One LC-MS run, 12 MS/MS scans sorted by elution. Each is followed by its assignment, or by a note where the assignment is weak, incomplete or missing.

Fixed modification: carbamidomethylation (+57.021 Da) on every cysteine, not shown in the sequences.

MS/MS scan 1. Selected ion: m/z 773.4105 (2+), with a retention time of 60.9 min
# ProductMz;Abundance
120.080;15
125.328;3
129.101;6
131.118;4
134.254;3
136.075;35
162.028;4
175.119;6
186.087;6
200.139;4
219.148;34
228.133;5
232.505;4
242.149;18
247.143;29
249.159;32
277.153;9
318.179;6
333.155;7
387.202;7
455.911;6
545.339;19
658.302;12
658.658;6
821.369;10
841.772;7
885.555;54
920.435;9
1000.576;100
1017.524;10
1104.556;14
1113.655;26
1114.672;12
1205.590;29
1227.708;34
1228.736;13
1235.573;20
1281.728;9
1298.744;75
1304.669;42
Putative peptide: IQVTSSEILGVEDR
Conf.: probable, 85%
Alternatives: something else - unlikely, 15%
Molecular formula: C65H112N18O25
Mass error: +1.2 ppm
Share of listed intensity explained: 16%
Stretches of unproven order: I1-Q2, S6-D13
Annotation:
m/z 1304.669: y12
m/z 1205.590: y11
m/z 242.149: b2
m/z 1104.556: y10
m/z 1017.524: y9
m/z 175.119: y1

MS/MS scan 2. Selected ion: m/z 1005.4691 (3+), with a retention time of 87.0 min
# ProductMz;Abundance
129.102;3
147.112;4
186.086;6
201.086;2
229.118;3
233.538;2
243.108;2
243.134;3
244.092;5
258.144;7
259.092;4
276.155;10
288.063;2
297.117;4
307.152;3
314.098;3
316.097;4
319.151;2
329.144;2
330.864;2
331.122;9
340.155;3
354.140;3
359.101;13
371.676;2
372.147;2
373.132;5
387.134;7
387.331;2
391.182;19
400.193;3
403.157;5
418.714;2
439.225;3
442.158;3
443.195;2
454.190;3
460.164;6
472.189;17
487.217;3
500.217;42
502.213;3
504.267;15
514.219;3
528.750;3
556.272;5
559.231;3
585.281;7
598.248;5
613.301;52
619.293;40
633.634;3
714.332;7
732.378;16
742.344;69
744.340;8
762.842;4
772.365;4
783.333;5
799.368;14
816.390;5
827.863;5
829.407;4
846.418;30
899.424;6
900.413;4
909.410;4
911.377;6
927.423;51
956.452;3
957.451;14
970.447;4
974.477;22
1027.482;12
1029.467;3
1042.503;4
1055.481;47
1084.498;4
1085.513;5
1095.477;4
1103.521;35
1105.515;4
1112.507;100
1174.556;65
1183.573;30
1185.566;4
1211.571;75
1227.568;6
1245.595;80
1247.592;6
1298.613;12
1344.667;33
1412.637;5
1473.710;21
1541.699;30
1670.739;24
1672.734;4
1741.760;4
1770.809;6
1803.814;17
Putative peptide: M[Oxidation]AD[Dehydrated]AILEGQQGVSNEEVAAEQNIDLDEK
Conf.: probable, 85%
Alternatives: something else - unlikely, 15%
Molecular formula: C124H200N34O51S
Mass error: +1.1 ppm
Share of listed intensity explained: 83%
Taxon: Staphylococcus aureus
Stretches of unproven order: A2-D3
Annotation:
m/z 1112.507: b11
m/z 1245.595: y11
m/z 1211.571: b12
m/z 742.344: b7
m/z 1174.556: y10
m/z 613.301: b6
m/z 927.423: b9
m/z 1055.481: b10
m/z 500.217: b5
m/z 619.293: y5
m/z 1103.521: y9
m/z 1344.667: y12
m/z 1541.699: b15
m/z 1183.573: a12
m/z 846.418: y7
m/z 1670.739: b16
m/z 974.477: y8
m/z 1473.710: y13
m/z 391.182: y3
m/z 1803.814: y16
m/z 732.378: y6
m/z 504.267: y4
m/z 957.451: y8-NH3
m/z 799.368: b8
m/z 1298.613: b13
m/z 1027.482: a10
m/z 276.155: y2
m/z 331.122: int. SNE
m/z 258.144: y2-H2O
m/z 387.134: b4
m/z 899.424: a9
m/z 460.164: int. SNEE
m/z 186.086: int. GQ
m/z 1227.568: y11-H2O
m/z 1412.637: b14
m/z 1085.513: y9-H2O
m/z 244.092: int. NE
m/z 147.112: y1
m/z 1095.477: b11-NH3
m/z 316.097: b3
m/z 909.410: b9-H2O
m/z 259.092: int. EE
m/z 956.452: y27+++
m/z 129.102: y1-H2O
m/z 243.134: int. LE
m/z 229.118: int. EV
m/z 201.086: int. AE
m/z 243.108: int. QN
m/z 329.144: int. AEQ

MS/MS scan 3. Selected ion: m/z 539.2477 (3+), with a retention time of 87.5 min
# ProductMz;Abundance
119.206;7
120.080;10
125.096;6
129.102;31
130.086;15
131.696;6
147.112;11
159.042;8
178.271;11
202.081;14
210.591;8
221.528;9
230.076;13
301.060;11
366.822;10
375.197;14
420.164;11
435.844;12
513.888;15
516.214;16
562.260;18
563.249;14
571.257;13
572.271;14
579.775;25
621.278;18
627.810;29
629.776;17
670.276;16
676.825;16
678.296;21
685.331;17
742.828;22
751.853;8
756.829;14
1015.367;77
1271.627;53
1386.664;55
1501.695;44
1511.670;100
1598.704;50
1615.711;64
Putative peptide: NDDLYAGIDLINNK and a calcium ion in place of two protons (+37.947 Da), position not fixed by the fragments
Conf.: probable, 90%
Taxon: Staphylococcus aureus
Annotation:
m/z 1015.367: b9
m/z 1386.664: y12
m/z 1271.627: y11
m/z 1501.695: y13
m/z 129.102: y1-H2O
m/z 627.810: y11-NH3++
m/z 579.775: y10++
m/z 742.828: y13-NH3++
m/z 130.086: y1-NH3
m/z 375.197: y3
m/z 202.081: a2
m/z 571.257: y10-NH3++
m/z 230.076: b2
m/z 147.112: y1

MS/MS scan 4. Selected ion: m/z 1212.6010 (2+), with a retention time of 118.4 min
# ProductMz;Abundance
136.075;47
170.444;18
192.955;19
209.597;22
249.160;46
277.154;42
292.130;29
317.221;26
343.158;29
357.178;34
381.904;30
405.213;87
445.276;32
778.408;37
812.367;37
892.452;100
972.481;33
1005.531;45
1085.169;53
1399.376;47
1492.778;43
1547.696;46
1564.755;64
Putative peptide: LYQIDVQSDEEVINGFEQIGK
Conf.: probable, 90%
Molecular formula: C107H166N26O38
Mass error: +0.7 ppm
Share of listed intensity explained: 61%
Stretches of unproven order: L1-Y2, I4-Q7, S8-V12, G15-E17, I19-K21
Annotation:
m/z 892.452: y8
m/z 405.213: b3
m/z 1564.755: y14
m/z 136.075: Imm-Y
m/z 249.160: a2
m/z 1005.531: y9
m/z 277.154: b2
m/z 778.408: y7
m/z 357.178: int. QID
m/z 445.276: y4
m/z 292.130: int. YQ
m/z 317.221: y3

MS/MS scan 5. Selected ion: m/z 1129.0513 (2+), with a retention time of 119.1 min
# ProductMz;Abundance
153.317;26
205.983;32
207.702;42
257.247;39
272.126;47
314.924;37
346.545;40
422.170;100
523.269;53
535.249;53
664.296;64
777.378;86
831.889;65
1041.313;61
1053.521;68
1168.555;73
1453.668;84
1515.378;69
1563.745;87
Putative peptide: TSTMALAQGNIDYILEICDK selected as M+1
Conf.: probable, 90%
Molecular formula: C96H158N24O34S2
Share of listed intensity explained: 51%
Taxon: Staphylococcus aureus
Stretches of unproven order: T1-I11, Y13-I14, C18-K20
Annotation:
m/z 422.170: y3
m/z 1563.745: y13-NH3
m/z 777.378: y6
m/z 1168.555: y9
m/z 1053.521: y8
m/z 664.296: y5
m/z 535.249: y4
m/z 272.126: b3-H2O

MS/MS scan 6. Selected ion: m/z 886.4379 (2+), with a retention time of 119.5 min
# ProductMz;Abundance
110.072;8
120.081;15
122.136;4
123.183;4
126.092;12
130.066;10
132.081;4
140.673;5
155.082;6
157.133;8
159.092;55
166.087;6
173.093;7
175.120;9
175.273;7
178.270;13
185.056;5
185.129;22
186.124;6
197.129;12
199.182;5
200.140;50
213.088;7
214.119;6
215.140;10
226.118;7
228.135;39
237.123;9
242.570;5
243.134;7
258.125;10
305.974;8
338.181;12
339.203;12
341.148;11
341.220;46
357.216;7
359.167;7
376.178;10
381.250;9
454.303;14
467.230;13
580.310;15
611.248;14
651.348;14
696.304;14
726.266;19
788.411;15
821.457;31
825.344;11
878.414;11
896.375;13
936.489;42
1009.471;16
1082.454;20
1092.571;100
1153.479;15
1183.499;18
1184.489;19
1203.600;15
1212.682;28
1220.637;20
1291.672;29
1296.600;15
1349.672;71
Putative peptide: NILIAVDGSHEAEWAF
Conf.: likely, 75%
Alternatives: something else - unlikely, 25%
Annotation:
m/z 1349.672: b13
m/z 159.092: Imm-W
m/z 200.140: a2
m/z 341.220: b3
m/z 228.135: b2
m/z 1220.637: b12
m/z 1203.600: b12-NH3
m/z 120.081: Imm-F
m/z 454.303: b4
m/z 237.123: y2
m/z 110.072: Imm-H
m/z 166.087: y1

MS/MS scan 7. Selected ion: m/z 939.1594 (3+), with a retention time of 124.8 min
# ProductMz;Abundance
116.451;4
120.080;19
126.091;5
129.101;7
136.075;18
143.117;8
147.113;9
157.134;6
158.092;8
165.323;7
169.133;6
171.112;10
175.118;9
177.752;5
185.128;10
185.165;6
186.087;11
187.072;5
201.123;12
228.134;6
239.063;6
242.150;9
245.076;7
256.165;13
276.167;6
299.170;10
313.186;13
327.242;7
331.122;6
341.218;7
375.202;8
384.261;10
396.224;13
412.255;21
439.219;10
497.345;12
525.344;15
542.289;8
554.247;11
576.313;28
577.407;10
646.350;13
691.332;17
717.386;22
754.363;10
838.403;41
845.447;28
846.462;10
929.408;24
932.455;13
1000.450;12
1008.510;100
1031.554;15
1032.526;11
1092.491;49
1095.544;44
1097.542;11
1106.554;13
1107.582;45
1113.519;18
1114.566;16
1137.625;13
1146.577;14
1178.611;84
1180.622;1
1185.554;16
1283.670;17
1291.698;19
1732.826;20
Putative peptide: AIAVGIPGIQVDGM[Oxidation]DALAVYQATK[Acetyl]EAR
Conf.: probable, 85%
Alternatives: something else - unlikely, 15%
Molecular formula: C123H203N33O40S
Mass error: -0.8 ppm
Share of listed intensity explained: 46%
Taxon: Staphylococcus aureus
Stretches of unproven order: A1-I2, V4-G5, G8-A16, T23-K24, E25-A26
Annotation:
m/z 1008.510: y8
m/z 1178.611: y10
m/z 1107.582: y9
m/z 845.447: y7
m/z 717.386: y6
m/z 412.255: b5
m/z 1291.698: y11
m/z 136.075: Imm-Y
m/z 525.344: b6
m/z 396.224: int. PGIQ
m/z 256.165: b3
m/z 646.350: y5
m/z 497.345: a6
m/z 1097.542: y20++
m/z 185.128: b2
m/z 299.170: int. GIQ
m/z 384.261: a5
m/z 175.118: y1
m/z 158.092: y1-NH3
m/z 375.202: y3
m/z 143.117: Imm-K(ac)
m/z 341.218: int. IQV
m/z 157.134: a2
m/z 228.134: int. AVG
m/z 126.091: Imm-K(ac)-NH3

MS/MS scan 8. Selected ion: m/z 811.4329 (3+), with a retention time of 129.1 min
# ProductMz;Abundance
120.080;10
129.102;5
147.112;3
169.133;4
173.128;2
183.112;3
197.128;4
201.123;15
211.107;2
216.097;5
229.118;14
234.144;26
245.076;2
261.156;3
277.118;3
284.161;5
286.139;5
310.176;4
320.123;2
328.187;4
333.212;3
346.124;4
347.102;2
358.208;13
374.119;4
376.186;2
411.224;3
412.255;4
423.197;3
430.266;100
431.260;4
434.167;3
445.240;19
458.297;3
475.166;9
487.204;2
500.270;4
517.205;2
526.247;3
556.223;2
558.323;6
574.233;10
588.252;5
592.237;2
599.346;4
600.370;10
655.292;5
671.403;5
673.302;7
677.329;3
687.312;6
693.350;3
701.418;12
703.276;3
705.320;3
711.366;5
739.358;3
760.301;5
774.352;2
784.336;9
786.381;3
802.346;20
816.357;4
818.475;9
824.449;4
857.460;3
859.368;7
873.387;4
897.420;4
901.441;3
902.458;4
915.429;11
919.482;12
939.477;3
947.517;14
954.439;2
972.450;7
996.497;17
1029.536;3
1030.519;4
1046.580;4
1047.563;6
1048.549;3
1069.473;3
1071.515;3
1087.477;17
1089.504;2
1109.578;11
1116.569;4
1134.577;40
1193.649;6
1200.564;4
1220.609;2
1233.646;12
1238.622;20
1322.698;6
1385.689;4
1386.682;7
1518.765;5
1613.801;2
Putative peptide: KLEEPNIDGIEFVEFLISPNK selected as M+1
Conf.: confident, 99%
Molecular formula: C112H175N25O35
Share of listed intensity explained: 33%
Stretches of unproven order: K1-E4, P5-N6
Annotation:
m/z 1134.577: b20-NH3++
m/z 1238.622: b11
m/z 445.240: y4
m/z 996.497: b9
m/z 947.517: y8
m/z 358.208: y3
m/z 1109.578: b10
m/z 120.080: Imm-F
m/z 818.475: y7
m/z 1386.682: b12 13C
m/z 1193.649: y10
m/z 1322.698: y11
m/z 558.323: y5
m/z 129.102: y1-H2O
m/z 671.403: y6
m/z 711.366: b6
m/z 286.139: int. IDG
m/z 500.270: b4
m/z 1385.689: b12
m/z 1046.580: y9
m/z 824.449: b7
m/z 147.112: y1
m/z 939.477: b8
m/z 693.350: b12++
m/z 261.156: y2
m/z 1220.609: b11-H2O
m/z 1613.801: b14
m/z 376.186: int. EFV

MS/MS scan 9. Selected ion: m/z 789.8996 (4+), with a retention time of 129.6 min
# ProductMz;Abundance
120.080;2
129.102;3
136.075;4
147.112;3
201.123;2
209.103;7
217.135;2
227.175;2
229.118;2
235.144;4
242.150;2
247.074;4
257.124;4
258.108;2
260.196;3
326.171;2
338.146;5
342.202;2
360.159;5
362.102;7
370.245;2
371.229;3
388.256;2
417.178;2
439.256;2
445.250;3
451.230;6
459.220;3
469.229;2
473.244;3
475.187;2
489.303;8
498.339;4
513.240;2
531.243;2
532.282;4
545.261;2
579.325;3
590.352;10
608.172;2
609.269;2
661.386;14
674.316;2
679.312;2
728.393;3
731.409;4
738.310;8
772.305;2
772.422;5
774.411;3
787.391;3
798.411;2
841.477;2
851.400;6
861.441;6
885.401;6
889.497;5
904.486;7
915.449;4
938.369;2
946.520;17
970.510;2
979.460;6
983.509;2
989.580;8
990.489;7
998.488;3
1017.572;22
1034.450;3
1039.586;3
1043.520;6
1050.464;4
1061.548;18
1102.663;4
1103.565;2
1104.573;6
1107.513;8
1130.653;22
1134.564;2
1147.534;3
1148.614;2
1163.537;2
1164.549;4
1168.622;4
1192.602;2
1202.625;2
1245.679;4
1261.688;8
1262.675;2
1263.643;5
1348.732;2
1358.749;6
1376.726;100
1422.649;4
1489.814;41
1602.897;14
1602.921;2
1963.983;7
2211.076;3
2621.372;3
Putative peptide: AHELKPDLILMDLLMDDMDGVEATTQIK selected as M+1
Conf.: confident, 99%
Molecular formula: C136H227N33O46S3
Share of listed intensity explained: 66%
Taxon: Staphylococcus aureus
Stretches of unproven order: A1-H2, P6-L8, V21-E22
Annotation:
m/z 1376.726: b12
m/z 1489.814: b13
m/z 1130.653: b10
m/z 1017.572: b9
m/z 1061.548: y10
m/z 946.520: y9
m/z 661.386: y6
m/z 1602.897: b14
m/z 590.352: y5
m/z 489.303: y4
m/z 989.580: a9
m/z 1261.688: b11
m/z 904.486: b8
m/z 1963.983: b17
m/z 362.102: int. MDD
m/z 209.103: b2
m/z 451.230: b4
m/z 338.146: b3
m/z 360.159: int. LMD
m/z 772.422: y7-H2O
m/z 889.497: y8
m/z 1102.663: a10
m/z 1422.649: y13
m/z 247.074: int. MD
m/z 579.325: b5
m/z 260.196: y2
m/z 129.102: y1-H2O
m/z 445.250: y8++
m/z 147.112: y1
m/z 371.229: y3-NH3
m/z 473.244: int. ILMD
m/z 326.171: int. PDL
m/z 229.118: int. DL
m/z 1348.732: a12
m/z 201.123: int. DL-CO
m/z 388.256: y3
m/z 342.202: int. DLI
m/z 370.245: y3-H2O
m/z 242.150: int. QI
m/z 227.175: int. LI
m/z 439.256: int. PDLI
m/z 475.187: int. LMDD

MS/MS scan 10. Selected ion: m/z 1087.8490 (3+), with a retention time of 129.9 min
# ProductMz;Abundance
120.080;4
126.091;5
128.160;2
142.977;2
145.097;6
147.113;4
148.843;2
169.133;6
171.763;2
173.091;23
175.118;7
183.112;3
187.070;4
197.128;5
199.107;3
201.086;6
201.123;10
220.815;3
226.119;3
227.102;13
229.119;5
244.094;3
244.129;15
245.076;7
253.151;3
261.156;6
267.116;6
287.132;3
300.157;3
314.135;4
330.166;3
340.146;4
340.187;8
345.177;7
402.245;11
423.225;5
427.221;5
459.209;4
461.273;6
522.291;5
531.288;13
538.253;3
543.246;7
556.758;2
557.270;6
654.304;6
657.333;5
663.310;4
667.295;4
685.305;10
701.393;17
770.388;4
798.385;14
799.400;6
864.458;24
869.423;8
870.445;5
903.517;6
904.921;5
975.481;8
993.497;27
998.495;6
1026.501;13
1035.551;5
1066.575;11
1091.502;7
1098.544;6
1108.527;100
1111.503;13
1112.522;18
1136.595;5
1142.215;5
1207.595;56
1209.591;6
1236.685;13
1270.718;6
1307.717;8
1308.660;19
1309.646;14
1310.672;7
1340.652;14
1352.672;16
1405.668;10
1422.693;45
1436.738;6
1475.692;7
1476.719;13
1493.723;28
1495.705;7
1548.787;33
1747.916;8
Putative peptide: EVPELTDEIANELDAEANTVDEYK[Acetyl]ENLR
Conf.: probable, 90%
Molecular formula: C138H217N35O56
Mass error: +1.3 ppm
Share of listed intensity explained: 56%
Taxon: Staphylococcus aureus
Stretches of unproven order: E1-V2, P3-I9, A10-L13, D14-E16, N26-L27
Annotation:
m/z 1108.527: y8
m/z 1207.595: y9
m/z 1422.693: y11
m/z 1493.723: y12
m/z 993.497: y7
m/z 864.458: y6
m/z 173.091: int. AE-CO
m/z 1308.660: y10
m/z 701.393: y5
m/z 227.102: int. PE
m/z 531.288: y4
m/z 1026.501: b9
m/z 402.245: y3
m/z 685.305: int. PELTDE
m/z 1405.668: y11-NH3
m/z 201.123: a2
m/z 340.187: int. PEL
m/z 975.481: y7-H2O
m/z 245.076: int. DE
m/z 175.118: y1
m/z 1091.502: y8-NH3
m/z 201.086: int. AE
m/z 169.133: int. VP-CO
m/z 229.119: b2
m/z 904.921: y15++
m/z 126.091: Imm-K(ac)-NH3
m/z 197.128: int. VP
m/z 187.070: int. DA
m/z 459.209: int. ELTD
m/z 300.157: int. K[Acetyl]E
m/z 199.107: int. PE-CO
m/z 330.166: int. LTD
m/z 244.094: int. NE

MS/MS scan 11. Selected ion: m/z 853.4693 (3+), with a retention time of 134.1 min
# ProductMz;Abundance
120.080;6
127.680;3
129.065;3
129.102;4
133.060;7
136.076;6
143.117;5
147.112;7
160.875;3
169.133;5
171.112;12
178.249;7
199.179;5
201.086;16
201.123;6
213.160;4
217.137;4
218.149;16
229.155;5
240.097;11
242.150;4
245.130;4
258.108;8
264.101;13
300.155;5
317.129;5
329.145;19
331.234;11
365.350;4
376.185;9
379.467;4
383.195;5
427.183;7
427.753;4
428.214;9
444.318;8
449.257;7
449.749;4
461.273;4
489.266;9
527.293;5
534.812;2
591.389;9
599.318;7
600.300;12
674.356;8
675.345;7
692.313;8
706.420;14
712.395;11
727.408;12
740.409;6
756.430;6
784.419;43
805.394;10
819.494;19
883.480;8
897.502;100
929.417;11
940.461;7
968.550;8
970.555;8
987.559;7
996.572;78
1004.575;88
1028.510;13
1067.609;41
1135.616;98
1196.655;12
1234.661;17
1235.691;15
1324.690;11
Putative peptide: VAADKDALLVAEQVMGQLDFLIAK
Conf.: confident, 99%
Molecular formula: C115H192N28O35S
Mass error: +1.4 ppm
Share of listed intensity explained: 74%
Stretches of unproven order: V1-A2, D4-D6, A7-L8, G16-Q17
Annotation:
m/z 897.502: b9
m/z 1135.616: y10
m/z 1004.575: y9
m/z 996.572: b10
m/z 784.419: b8
m/z 1067.609: b11
m/z 329.145: int. AEQ
m/z 819.494: y7
m/z 201.086: int. AE
m/z 218.149: y2
m/z 706.420: y6
m/z 171.112: b2
m/z 600.300: b6
m/z 1196.655: b12
m/z 1324.690: b13
m/z 712.395: b14++
m/z 240.097: int. EQ-H2O
m/z 331.234: y3
m/z 428.214: int. VAEQ
m/z 591.389: y5
m/z 376.185: int. LDF
m/z 489.266: int. LDFL
m/z 258.108: int. EQ
m/z 444.318: y4
m/z 449.257: b9++
m/z 147.112: y1
m/z 987.559: y9-NH3
m/z 120.080: Imm-F
m/z 201.123: y2-NH3
m/z 300.155: int. DAL
m/z 143.117: a2
m/z 317.129: int. MGQ
m/z 129.102: y1-H2O
m/z 242.150: b3
m/z 213.160: int. LV

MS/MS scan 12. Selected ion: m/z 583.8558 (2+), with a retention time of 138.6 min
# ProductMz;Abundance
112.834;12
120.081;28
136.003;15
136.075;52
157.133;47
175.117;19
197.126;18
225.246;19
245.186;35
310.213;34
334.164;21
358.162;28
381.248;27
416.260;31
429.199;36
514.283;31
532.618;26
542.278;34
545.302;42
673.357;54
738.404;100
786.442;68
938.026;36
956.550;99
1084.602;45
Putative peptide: AIDELPVIALL
Conf.: likely, 80%
Alternatives: something else - unlikely, 20%
Annotation:
m/z 738.404: b7
m/z 157.133: a2
m/z 429.199: b4
m/z 245.186: y2
m/z 542.278: b5
m/z 310.213: int. LPV
m/z 514.283: a5
m/z 358.162: int. IDE
m/z 381.248: int. PVIA

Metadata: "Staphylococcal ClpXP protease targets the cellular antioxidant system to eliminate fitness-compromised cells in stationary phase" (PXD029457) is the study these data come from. Biological source: Staphylococcus aureus. The study asks how Staphylococcus aureus maintains population fitness in stationary phase after growth with excess glucose, proposing that acetate-induced protein damage triggers ClpXP-dependent cell death by degrading antioxidant capacity. Proteomes of a clpP mutant and wild type were compared in stationary phase, with three biological replicates per group. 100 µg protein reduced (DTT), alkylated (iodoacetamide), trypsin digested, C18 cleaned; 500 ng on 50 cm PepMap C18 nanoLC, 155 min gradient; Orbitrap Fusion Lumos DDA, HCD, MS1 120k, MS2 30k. Enzyme: trypsin. The peptides were measured on Orbitrap Fusion Lumos.